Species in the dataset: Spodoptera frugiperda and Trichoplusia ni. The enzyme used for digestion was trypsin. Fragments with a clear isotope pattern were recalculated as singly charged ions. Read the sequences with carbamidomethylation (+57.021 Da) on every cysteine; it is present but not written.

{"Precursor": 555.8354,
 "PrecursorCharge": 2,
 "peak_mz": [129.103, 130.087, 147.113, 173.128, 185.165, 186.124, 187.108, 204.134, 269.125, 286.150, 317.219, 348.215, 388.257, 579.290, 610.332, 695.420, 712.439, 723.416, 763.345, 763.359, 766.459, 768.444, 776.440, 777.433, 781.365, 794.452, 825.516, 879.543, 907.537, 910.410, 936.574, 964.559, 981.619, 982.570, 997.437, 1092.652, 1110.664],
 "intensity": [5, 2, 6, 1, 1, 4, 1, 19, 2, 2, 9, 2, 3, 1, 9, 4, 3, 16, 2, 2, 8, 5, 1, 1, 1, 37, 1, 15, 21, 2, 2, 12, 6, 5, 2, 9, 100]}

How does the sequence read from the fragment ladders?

Taking the precursor at m/z 555.8354 with its charge of 2+, we get a neutral mass of 1109.656 Da.

y series, C-terminal end first, starting from the mass of water plus a proton (19.018):
y1 147.113: +128.095 = K
y2 204.134: +57.021 = G
y3 317.219: +113.085 = L/I
y4 388.257: +71.038 = A
y(n) 712.439: +324.182 = residues left unassigned
y(n) 825.516: +113.077 = L/I
y(n) 981.619: +156.103 = R
MH+ exceeds the last y ion by 129.04, corresponding to E

b ions: N-terminus first, starting mass one proton (1.007):
b2 286.150: +285.143 = a gap that could be E + R, or V + W
b(n) 610.332: +324.182 = residues left unassigned
b(n) 723.416: +113.084 = L/I
b(n) 794.452: +71.036 = A
b(n) 907.537: +113.085 = L/I
b(n) 964.559: +57.022 = G
Taking water and the last b ion from MH+ leaves 128.09 = K

From b 610.332, y 712.439 and the neutral mass: 211.10 = a gap that could be N + P

What the steps support is ERL[211.10]LALGK; they leave the rest open. Leu and Ile weigh the same, so both are written L.

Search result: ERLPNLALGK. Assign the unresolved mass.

211.10 Da is PN, whose residues add up to 211.096.
The peptide's calculated mass is 1109.656 Da.

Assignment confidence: 99%
Interpreted peaks: p at 1110.664 | b7 at 794.452 | b8 at 907.537 | y2 at 204.134 | b6 at 723.416 | a8 at 879.543 | b9 at 964.559 | b5 at 610.332 | y3 at 317.219 | a7 at 766.459 | y9 at 981.619 | y1 at 147.113 | y1-H2O at 129.103 | y2-H2O at 186.124 | a6 at 695.420 | y4 at 388.257 | y7 at 712.439 | y1-NH3 at 130.087 | b2 at 286.150 | b2-NH3 at 269.125 | y8 at 825.516 | b7-NH3 at 777.433 | y2-NH3 at 187.108 | b7-H2O at 776.440